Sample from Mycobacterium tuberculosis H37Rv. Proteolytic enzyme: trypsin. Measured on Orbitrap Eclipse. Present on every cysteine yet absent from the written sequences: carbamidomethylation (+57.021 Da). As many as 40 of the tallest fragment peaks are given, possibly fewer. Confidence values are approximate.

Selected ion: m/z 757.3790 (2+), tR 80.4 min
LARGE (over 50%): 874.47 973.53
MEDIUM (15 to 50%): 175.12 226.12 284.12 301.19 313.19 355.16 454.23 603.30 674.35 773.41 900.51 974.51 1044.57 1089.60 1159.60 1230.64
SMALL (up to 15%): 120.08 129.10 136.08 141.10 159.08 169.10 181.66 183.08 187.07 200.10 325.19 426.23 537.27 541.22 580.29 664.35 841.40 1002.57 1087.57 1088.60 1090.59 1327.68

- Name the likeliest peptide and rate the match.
  * GEPADAVTVAAELDR (prob. 0.99)

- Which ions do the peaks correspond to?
  175.12	y1
603.30	y5
674.35	y6
773.41	y7
874.47	y8
973.53	y9
1044.57	y10
1159.60	y11
580.29	y11++
1230.64	y12
1327.68	y13
664.35	y13++
187.07	b2
284.12	b3
355.16	b4
541.22	b6
159.08	a2
141.10	internal PA-CO
169.10	internal PA
454.23	internal PADAV

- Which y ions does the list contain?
  y1, y5, y6, y7, y8, y9, y10, y11, y12 and y13.

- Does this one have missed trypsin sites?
  Count: 0.

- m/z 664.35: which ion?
  m/z 664.35 corresponds to y13++, i.e. the last 13 residues (PADAVTVAAELDR), charge 2+.

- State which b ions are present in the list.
  b2, b3, b4 and b6.